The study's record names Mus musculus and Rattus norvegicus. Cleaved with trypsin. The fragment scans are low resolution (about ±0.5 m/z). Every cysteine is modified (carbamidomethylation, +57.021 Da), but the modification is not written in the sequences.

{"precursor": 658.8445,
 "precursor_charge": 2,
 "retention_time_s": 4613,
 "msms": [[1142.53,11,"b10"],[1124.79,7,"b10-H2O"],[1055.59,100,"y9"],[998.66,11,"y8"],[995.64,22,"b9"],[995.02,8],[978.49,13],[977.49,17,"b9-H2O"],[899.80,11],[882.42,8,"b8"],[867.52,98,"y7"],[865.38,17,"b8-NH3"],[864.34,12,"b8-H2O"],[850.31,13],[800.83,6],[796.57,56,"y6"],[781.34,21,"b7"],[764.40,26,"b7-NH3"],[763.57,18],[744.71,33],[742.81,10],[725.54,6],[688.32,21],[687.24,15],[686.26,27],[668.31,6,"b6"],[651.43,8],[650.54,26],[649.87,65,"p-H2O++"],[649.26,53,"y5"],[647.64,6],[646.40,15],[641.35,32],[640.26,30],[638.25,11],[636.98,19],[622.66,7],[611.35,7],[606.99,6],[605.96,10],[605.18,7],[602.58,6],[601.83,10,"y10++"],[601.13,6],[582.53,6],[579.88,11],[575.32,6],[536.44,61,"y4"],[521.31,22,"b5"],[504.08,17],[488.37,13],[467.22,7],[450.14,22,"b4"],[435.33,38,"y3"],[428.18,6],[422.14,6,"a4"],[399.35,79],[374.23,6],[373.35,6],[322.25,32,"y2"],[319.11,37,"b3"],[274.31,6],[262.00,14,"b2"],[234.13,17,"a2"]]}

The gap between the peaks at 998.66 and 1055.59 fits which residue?
Gap of 56.93 observed, consistent with residue mass 57.02 for glycine (G).

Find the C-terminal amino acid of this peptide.
R, that is, arginine.

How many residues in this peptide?
Number of residues: 11.

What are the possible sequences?
NFGMAFLTLFR, probability 99%

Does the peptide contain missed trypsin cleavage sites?
The peptide contains none.

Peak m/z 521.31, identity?
At m/z 521.31: b5, corresponding to the first 5 residues (NFGMA), charge 1+.

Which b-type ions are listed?
b2, b3, b4, b5, b6, b7, b8, b9 and b10.

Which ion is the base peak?
That's y9 at m/z 1055.59, in other words the last 9 residues (GMAFLTLFR), charge 1+.